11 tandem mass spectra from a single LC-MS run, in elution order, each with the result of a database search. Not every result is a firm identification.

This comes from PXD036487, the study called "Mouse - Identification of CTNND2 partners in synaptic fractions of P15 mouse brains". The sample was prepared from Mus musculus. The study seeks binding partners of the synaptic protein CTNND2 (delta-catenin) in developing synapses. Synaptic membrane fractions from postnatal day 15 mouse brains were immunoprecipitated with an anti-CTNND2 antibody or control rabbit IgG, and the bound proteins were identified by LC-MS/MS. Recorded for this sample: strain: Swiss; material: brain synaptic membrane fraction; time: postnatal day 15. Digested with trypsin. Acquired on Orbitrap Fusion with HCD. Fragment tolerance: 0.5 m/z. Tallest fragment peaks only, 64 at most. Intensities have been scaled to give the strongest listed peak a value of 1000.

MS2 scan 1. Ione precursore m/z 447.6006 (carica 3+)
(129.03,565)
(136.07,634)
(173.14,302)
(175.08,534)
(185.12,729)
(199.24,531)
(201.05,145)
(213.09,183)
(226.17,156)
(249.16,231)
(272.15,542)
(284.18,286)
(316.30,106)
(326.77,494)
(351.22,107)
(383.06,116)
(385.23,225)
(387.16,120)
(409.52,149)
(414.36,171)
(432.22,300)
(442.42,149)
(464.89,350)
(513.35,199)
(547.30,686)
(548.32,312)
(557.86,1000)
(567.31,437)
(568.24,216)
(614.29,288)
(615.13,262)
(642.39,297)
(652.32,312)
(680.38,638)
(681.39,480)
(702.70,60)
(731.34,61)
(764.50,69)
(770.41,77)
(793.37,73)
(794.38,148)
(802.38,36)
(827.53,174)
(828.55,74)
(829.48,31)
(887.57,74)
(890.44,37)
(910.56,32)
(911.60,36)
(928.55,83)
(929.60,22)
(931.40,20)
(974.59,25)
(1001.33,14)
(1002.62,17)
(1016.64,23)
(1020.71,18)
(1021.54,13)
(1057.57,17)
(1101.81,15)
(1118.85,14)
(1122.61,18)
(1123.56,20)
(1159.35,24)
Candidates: not identified

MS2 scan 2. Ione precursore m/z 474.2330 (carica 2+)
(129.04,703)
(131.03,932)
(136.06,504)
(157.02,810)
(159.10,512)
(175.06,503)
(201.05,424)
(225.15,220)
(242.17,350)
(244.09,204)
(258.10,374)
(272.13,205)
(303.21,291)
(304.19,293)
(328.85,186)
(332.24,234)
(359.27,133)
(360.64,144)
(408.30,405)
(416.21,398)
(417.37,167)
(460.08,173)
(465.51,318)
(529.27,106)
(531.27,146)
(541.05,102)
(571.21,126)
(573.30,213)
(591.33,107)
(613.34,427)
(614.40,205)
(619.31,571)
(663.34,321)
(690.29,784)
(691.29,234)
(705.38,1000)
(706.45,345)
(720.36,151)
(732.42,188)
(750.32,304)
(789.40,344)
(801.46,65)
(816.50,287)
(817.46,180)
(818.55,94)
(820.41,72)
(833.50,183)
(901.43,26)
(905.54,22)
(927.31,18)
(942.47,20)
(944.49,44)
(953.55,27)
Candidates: {"SAVAWEER": "moderate"}
Marked peaks: a2 (131.03); y1-18 (157.02); y1 (175.06); b3 (258.10); y2 (304.19); precursor-18(2+) (465.51); y4 (619.31); y5 (690.29); y5 M+1 (691.29); y6 (789.40)

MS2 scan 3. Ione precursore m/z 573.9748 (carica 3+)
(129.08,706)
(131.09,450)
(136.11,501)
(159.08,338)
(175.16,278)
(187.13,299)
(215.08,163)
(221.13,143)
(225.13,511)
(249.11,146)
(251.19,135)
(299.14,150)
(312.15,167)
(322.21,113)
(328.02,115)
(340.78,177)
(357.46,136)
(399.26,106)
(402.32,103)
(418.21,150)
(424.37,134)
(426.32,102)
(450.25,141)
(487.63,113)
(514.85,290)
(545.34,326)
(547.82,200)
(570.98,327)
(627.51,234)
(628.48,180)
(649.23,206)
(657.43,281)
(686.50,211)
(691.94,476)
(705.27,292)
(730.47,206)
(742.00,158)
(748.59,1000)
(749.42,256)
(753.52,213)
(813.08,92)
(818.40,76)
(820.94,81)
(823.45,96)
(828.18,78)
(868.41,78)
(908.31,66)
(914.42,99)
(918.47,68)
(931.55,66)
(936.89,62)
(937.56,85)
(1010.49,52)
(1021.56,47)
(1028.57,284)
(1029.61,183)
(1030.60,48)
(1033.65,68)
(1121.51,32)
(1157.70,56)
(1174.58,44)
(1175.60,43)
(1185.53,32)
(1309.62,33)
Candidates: no confident match

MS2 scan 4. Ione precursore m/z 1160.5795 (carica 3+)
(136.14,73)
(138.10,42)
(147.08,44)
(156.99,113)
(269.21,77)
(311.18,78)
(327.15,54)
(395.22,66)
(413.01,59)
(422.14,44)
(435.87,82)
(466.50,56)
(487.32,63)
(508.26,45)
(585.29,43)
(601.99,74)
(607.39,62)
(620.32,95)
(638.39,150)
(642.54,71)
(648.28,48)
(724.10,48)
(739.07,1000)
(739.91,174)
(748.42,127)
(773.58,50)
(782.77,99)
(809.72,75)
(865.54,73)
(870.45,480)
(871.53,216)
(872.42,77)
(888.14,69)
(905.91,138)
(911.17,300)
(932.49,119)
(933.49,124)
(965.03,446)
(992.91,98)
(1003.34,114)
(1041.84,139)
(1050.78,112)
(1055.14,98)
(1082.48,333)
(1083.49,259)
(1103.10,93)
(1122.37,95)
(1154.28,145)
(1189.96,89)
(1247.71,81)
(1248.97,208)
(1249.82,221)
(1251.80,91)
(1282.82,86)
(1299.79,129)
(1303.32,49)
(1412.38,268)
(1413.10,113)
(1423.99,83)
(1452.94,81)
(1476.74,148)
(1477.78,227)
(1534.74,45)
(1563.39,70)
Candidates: no confident match

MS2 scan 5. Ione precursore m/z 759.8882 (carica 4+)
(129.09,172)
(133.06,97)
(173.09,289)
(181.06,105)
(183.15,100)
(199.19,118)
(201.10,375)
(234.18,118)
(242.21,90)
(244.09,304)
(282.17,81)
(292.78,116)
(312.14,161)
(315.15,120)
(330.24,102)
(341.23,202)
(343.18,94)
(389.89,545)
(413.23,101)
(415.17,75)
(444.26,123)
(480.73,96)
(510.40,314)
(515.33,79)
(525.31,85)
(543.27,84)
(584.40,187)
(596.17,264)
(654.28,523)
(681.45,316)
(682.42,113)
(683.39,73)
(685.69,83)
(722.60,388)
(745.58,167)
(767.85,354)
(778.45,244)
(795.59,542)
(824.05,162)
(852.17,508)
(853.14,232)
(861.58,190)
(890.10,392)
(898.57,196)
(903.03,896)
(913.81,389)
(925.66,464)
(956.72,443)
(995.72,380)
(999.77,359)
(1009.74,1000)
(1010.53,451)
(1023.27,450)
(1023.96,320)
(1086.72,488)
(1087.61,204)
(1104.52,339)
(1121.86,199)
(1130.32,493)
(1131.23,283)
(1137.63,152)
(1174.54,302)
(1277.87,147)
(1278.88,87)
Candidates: {"LRSFSMQDLTTIRGDGAPAPSGPPPPGTGR": "strong"}
Modifications: none; Monoisotopic mass: 3035.5247 Da; Mass error: -0.3 ppm; Cleavages seen: 8 of 29; Stretches of unproven order: L1-M6, Q7-D15, P18-A19, P20-G22, P25-R30
Marked peaks: a2 (242.21); y6(2+) (292.78); y3-18 (315.15); y7(2+) (341.23); y11(2+) (510.40); y6 (584.40); y7 (681.45); y7 M+1 (682.42); b6 (722.60); y8 (778.45); b15(2+) (861.58); b16(2+) (890.10); b17(2+) (925.66); b19(2+) (1009.74); b22(2+) (1130.32)

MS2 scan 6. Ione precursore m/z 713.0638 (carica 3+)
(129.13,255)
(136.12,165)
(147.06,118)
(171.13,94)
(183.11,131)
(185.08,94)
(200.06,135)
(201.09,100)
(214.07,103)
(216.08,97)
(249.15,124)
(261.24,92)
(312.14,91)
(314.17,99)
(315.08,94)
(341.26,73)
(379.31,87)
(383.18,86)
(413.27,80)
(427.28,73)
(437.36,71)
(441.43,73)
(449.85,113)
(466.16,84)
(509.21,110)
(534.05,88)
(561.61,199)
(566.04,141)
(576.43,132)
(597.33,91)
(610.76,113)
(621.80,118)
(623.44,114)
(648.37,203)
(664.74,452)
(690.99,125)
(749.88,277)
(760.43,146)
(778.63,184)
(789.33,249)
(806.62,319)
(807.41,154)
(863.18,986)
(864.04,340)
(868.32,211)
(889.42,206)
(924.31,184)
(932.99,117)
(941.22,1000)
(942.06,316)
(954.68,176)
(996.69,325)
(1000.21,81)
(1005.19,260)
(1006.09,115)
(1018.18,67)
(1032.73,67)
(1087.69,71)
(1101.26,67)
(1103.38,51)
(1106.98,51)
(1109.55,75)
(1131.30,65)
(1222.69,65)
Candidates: {"GAQGVILVYDVTRRDTFVK": "strong"}
Modifications: none; Monoisotopic mass: 2136.1691 Da; Mass error: +0.2 ppm; Cleavages seen: 9 of 18; Stretches of unproven order: G1-A2, V8-D10, V11-R13, R14-V18
Marked peaks: b2 or y1-18 (129.13); immonium Y (136.12); y1 (147.06); b4 (314.17); y6(2+) (383.18); b5 (413.27); b6-17 or b10(2+) (509.21); y9(2+) (561.61); b18(3+) (664.74); y12(2+) (749.88); y13(2+) (806.62); y14(2+) (863.18); y16(2+) (941.22); y17(2+) (1005.19)

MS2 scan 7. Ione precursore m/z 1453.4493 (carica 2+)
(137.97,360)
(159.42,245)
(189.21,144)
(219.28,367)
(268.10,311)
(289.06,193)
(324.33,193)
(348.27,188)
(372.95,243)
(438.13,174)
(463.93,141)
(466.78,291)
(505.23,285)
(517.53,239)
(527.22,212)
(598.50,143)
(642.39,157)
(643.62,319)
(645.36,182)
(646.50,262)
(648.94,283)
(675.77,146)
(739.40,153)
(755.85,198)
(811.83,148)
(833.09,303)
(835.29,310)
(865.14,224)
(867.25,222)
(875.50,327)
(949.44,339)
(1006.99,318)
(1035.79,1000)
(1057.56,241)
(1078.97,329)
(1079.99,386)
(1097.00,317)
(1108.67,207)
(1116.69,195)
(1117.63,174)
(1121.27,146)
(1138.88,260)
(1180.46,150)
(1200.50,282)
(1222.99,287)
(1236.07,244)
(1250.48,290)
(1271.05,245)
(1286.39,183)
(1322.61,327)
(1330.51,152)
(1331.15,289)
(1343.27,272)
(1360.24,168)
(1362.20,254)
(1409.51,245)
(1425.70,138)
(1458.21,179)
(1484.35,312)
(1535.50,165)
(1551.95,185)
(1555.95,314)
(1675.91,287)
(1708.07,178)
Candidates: no confident match

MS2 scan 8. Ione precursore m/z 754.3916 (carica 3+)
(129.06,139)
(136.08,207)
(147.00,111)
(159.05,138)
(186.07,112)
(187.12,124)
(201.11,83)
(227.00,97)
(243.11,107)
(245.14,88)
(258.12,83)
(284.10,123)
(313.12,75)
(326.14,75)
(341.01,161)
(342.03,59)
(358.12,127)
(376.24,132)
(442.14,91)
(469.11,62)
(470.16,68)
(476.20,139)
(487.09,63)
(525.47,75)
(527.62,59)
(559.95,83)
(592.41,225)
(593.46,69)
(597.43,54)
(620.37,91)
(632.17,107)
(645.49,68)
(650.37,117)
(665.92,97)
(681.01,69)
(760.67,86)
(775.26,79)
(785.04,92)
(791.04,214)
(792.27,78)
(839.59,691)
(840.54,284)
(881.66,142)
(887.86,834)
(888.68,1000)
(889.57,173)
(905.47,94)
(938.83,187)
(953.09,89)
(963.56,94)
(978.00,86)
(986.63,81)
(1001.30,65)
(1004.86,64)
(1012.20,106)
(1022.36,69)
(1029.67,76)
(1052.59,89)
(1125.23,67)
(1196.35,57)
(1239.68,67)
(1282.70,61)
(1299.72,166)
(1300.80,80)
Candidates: {"EDGGQPPPALPSEDLLKELQK": "strong"}
Modifications: none; Monoisotopic mass: 2260.1587 Da; Mass error: -2.5 ppm; Cleavages seen: 8 of 20; Stretches of unproven order: E1-D2, G3-Q5, P8-L10, P11-E13, D14-L16, K17-Q20
Marked peaks: y1-18 (129.06); y1 (147.00); b2-18 (227.00); b2 (245.14); y2-17 (258.12); b3-18 (284.10); b5-18 (469.11); b5-17 (470.16); b5 (487.09); y16(3+) (592.41); y5 (645.49); y11(2+) (650.37); y14(2+) (791.04); y15(2+) (839.59); y16(2+) (887.86); y8 (986.63); y11-17 (1282.70); y11 (1299.72); y11 M+1 (1300.80)

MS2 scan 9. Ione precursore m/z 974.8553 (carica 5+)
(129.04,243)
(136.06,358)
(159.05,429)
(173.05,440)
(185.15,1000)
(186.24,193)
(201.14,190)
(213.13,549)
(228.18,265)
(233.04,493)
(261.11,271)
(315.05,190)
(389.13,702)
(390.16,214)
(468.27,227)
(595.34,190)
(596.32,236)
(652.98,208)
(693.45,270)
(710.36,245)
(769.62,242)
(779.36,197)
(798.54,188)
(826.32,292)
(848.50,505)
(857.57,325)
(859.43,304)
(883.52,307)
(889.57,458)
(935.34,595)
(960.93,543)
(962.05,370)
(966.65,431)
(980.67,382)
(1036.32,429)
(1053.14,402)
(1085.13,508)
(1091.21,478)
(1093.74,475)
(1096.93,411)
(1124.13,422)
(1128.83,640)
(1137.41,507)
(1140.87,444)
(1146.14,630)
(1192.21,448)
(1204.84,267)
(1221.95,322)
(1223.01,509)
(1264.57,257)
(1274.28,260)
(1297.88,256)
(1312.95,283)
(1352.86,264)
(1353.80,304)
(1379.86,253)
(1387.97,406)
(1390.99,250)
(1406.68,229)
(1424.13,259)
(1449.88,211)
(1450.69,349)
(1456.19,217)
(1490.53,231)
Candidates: unidentified

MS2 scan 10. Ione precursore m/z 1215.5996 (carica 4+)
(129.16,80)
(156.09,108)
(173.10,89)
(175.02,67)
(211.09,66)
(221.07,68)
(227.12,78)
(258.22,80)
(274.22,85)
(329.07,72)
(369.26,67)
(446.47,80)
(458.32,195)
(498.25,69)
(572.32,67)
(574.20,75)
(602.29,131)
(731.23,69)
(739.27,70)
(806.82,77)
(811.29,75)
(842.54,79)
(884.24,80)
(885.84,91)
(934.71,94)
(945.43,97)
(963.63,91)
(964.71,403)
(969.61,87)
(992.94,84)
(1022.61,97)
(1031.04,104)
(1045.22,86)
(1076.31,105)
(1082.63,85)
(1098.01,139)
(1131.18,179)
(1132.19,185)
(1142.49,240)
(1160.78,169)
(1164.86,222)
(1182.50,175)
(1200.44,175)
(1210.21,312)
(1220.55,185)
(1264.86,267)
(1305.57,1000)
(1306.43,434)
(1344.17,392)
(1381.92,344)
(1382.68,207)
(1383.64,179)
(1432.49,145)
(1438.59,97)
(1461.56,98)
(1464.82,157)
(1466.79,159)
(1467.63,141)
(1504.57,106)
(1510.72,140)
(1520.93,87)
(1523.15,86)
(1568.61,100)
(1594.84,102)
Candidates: no confident match

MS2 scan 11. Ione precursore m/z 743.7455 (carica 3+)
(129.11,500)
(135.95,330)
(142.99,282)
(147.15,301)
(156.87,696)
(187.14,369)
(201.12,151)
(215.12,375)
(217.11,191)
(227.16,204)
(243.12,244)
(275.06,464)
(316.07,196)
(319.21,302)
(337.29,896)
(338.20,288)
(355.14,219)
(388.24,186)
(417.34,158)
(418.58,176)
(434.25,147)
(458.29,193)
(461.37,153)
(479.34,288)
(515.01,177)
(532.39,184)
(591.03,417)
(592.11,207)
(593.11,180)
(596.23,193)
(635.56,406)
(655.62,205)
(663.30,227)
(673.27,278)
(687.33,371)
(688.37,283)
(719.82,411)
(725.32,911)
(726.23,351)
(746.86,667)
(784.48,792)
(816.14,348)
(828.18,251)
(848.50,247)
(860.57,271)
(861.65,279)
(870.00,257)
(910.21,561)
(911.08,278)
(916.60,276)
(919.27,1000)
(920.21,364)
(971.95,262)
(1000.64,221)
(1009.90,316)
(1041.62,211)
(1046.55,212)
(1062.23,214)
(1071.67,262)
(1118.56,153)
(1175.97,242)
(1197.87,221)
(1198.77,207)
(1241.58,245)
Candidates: unassigned